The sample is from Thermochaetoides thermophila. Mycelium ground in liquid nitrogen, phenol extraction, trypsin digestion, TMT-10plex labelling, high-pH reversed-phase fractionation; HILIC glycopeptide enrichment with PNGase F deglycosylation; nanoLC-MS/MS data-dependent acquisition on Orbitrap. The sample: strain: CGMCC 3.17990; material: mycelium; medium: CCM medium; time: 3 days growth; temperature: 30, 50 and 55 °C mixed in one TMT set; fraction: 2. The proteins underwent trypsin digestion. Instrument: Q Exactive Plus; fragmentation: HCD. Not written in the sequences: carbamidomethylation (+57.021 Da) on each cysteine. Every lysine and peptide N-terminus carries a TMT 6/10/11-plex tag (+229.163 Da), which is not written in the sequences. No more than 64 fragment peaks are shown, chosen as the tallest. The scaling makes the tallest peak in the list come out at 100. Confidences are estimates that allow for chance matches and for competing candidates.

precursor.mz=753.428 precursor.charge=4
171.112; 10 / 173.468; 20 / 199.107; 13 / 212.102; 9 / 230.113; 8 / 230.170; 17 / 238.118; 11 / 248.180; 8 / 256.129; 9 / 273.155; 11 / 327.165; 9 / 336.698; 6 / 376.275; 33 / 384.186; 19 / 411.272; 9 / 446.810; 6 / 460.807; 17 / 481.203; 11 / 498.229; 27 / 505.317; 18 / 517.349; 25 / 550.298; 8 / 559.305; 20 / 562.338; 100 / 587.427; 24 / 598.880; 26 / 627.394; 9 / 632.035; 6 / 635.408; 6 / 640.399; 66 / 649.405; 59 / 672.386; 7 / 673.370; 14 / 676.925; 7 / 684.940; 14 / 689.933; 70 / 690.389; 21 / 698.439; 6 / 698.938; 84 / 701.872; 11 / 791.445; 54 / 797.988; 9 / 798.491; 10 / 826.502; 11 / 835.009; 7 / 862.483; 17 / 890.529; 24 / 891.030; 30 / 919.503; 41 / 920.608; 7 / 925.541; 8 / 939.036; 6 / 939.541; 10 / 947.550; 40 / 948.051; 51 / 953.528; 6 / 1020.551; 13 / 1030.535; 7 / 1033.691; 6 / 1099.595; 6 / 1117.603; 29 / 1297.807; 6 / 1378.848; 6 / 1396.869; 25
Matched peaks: 376.275 = y1 +K, 505.317 = y2 +E, 562.338 = y3 +G, 791.445 = y5 +TQ, 862.483 = y6 +A, 919.503 = y7 +G, 1020.551 = y8 +T, 1117.603 = y9 +P, 559.305 = y9 2+, 587.427 = b1 +K, 411.272 = b3 2+ +PH, 920.608 = b4 +V, 460.807 = b4 2+, 1033.691 = b5 +L, 517.349 = b5 2+, 598.880 = b6 2+ +Y, 1297.807 = b7 +T, 649.405 = b7 2+, 1396.869 = b8 +V, 698.938 = b8 2+, 797.988 = b10 2+ +PT, 826.502 = b11 2+ +G, 890.529 = b12 2+ +Q, 947.550 = b13 2+ +N, 632.035 = b13 3+, 672.386 = y4-H2O, 673.370 = y4-NH3, 336.698 = y4-H2O 2+, 1099.595 = y9-H2O, 550.298 = y9-H2O 2+, 640.399 = b7-H2O 2+, 1378.848 = b8-H2O, 689.933 = b8-H2O 2+, 939.036 = b13-NH3 2+, 171.112 = internal PT-CO, 199.107 = internal PT, 212.102 = internal NP, 230.113 = internal TQ, 238.118 = internal PTG-H2O, 256.129 = internal PTG, 327.165 = internal PTGA, 384.186 = internal PTGQ, 498.229 = internal PTGQN, 230.170 = tag ion, 798.491 = b10 2+ isotope, 891.030 = b12 2+ isotope, 939.541 = b13-NH3 2+ isotope, 948.051 = b13 2+ isotope
Potential peptides:
#1 KPHVLYTVPTGQNPTGATQGEK: 0.99
Mods: only the fixed ones; Elemental formula: C126[13C]12H223N32[15N]3O39; Calculated monoisotopic mass: 3009.6856 Da; Matched intensity: 88%; Backbone bonds with an ion: 18 of 21; Source protein: aromatic-amino-acid transaminase (CTHT_0057710, G0SCM0); Position in protein: 340-361; Observed mass: 3009.683 Da; Order not fixed by the main ion series: P2-H3, P9-T10, T18-Q19